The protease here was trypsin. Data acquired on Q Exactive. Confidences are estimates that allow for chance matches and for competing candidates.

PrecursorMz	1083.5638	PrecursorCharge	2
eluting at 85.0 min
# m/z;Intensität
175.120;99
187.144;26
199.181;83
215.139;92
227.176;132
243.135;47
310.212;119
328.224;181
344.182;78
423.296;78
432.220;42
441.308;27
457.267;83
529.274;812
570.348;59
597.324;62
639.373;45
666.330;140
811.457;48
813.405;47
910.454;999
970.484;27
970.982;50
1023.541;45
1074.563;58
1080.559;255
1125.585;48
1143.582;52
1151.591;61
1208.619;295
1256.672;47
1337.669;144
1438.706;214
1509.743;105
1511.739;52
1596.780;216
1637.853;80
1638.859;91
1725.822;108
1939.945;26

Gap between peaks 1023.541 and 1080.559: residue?
With a residue mass of 57.021, glycine (G) matches the gap of 57.018.

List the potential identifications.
{"LITLESATEGAGIPFHPGAER": 0.99}

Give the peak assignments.
175.120 [y1], 432.220 [y4], 529.274 [y5], 666.330 [y6], 813.405 [y7], 910.454 [y8], 1023.541 [y9], 1080.559 [y10], 1151.591 [y11], 1208.619 [y12], 1337.669 [y13], 1438.706 [y14], 1509.743 [y15], 1596.780 [y16], 1725.822 [y17], 1939.945 [y19], 970.484 [y19²⁺], 227.176 [b2], 328.224 [b3], 441.308 [b4], 570.348 [b5], 1143.582 [b12], 1256.672 [b13], 1637.853 [b16], 310.212 [b3-H2O], 423.296 [b4-H2O], 639.373 [b6-H2O], 811.457 [b8-H2O], 1125.585 [b12-H2O], 199.181 [a2], 1074.563 [prec-H2O²⁺], 187.144 [internal-IT-CO], 215.139 [internal-IT], 243.135 [internal-LE], 344.182 [internal-TLE], 457.267 [internal-ITLE], 970.982 [y19²⁺+i], 1638.859 [b16+i]

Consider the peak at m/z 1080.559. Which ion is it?
The signal at m/z 1080.559 is annotated y10: the last 10 residues (GIPFHPGAER), charge 1+.